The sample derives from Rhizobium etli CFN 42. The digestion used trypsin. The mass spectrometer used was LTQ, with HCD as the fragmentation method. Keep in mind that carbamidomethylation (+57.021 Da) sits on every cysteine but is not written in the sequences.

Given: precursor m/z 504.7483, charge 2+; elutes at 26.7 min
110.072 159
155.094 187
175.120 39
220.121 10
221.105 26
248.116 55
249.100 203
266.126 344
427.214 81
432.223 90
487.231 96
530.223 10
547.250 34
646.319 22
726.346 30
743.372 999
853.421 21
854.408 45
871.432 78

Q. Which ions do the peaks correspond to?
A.
y6	743.372
b2	266.126
b2-NH3	249.100
Imm-H	110.072
y3	432.223
y7-H2O²⁺	427.214
y7	871.432
b2-H2O	248.116
y7-NH3	854.408
y1	175.120
y4	547.250
y6-NH3	726.346
y5	646.319
y7-H2O	853.421
y4-NH3	530.223

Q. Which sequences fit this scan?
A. HQPVDQER
Est. probability: 99%

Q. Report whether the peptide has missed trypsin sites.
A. Zero.